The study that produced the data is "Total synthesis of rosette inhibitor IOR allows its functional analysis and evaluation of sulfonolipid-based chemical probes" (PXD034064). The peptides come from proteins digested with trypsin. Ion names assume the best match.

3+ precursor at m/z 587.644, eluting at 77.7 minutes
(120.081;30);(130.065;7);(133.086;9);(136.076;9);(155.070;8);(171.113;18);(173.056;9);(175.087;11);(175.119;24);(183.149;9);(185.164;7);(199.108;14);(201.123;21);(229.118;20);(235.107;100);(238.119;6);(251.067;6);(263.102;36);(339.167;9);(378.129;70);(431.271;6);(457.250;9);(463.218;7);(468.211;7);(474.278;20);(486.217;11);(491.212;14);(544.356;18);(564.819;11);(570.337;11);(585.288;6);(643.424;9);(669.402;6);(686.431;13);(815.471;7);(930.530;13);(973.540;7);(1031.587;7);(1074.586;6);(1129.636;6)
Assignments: immonium F = 120.081, int. PT-CO = 171.113, y1+ = 175.119, int. PT = 199.108, int. DL-CO = 201.123, int. DL = 229.118, a2+ = 235.107, b2+ = 263.102, b3+ = 378.129, y3-NH3+ = 457.250, a4+ = 463.218, y3+ = 474.278, int. PTGTE = 486.217, b4+ = 491.212, y4-NH3+ = 570.337, int. PTGTEV = 585.288, y5-NH3+ = 669.402, y5+ = 686.431, y6+ = 815.471, y8+ = 973.540, y9+ = 1074.586
Candidate sequences:
1. DFDLVPTGTEVLQK[Carbamyl]R (confidence 90%)
Calculated mass: 1759.9105 Da
Explained intensity: 73%
Cleavages seen: 9 of 14
Protein: 5'-3' exoribonuclease 1 (PTSG_06722, F2UEL5)
Organism: Salpingoeca rosetta
Order not shown by the fragments: D1-F2, V5-P6, G8-T9, V11-L12, Q13-K14